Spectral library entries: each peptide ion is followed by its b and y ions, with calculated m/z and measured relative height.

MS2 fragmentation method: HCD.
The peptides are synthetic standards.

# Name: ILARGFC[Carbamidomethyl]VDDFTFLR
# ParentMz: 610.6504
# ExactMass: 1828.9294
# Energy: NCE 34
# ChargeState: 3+
# Product m/z	Int.	ion
175.119	0.38	y1
218.139	0.01	y3++
227.175	0.25	b2
268.663	0.01	y4++
288.203	0.14	y2
298.213	0.01	b3
329.705	0.01	b6++
342.197	0.01	y5++
409.721	0.06	b7++
435.271	0.39	y3
454.314	0.07	b4
511.335	0.03	b5
516.768	0.02	b9++
536.319	0.80	y4
574.282	0.02	b10++
658.404	0.23	b6
683.388	0.81	y5
766.869	0.05	y12++
798.414	0.70	y6
802.388	1.00	y13++
818.434	0.41	b7
828.416	0.01	b14++
858.930	0.65	y14++
913.441	0.84	y7
917.503	0.07	b8
1012.510	0.17	y8
1032.530	0.08	b9
1147.556	0.23	b10
1172.541	0.03	y9
1294.625	0.01	b11
1319.609	0.01	y10
1376.630	0.03	y11

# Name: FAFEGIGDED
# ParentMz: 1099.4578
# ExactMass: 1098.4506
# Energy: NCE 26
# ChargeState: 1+
# Product m/z	Int.	ion
219.113	0.30	b2
263.087	0.14	y2
366.181	0.25	b3
378.114	0.11	y3
435.136	0.27	y4
495.224	0.26	b4
548.220	0.49	y5
552.245	0.74	b5
605.241	1.00	y6
665.329	0.66	b6
722.351	0.13	b7
734.284	0.42	y7
837.378	0.28	b8
881.352	0.45	y8
952.389	0.05	y9
966.420	0.25	b9

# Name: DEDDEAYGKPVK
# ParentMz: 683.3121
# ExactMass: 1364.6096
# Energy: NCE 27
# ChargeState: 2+
# Product m/z	Int.	ion
147.113	0.35	y1
245.077	0.84	b2
246.181	0.06	y2
343.234	1.00	y3
360.104	0.51	b3
381.729	0.02	y7++
446.250	0.05	y8++
471.329	0.10	y4
475.131	0.35	b4
503.764	0.23	y9++
528.350	0.72	y5
560.725	0.02	b10++
561.277	0.61	y10++
604.173	0.29	b5
625.799	0.41	y11++
675.210	0.33	b6
691.414	0.88	y6
762.451	0.80	y7
838.274	0.16	b7
891.493	0.39	y8
895.295	0.08	b8
1006.520	0.31	y9
1023.390	0.07	b9
1120.443	0.02	b10
1121.547	0.56	y10
1219.511	0.14	b11

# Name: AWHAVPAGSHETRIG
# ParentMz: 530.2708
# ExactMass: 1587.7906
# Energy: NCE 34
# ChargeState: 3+
# Product m/z	Int.	ion
189.123	0.02	y2
258.124	0.04	b2
345.224	0.02	y3
356.690	0.25	y6++
395.183	0.23	b3
400.206	0.05	y7++
428.717	0.08	y8++
439.219	0.02	b9++
446.272	0.15	y4
464.236	0.10	y9++
466.220	0.11	b4
512.762	1.00	y10++
562.296	0.14	y11++
565.288	0.09	b5
575.315	0.23	y5
597.815	0.09	y12++
666.344	0.10	y13++
712.374	0.09	y6
799.406	0.04	y7
856.427	0.11	y8
927.464	0.08	y9
1024.517	0.31	y10
1123.585	0.04	y11
1194.623	0.02	y12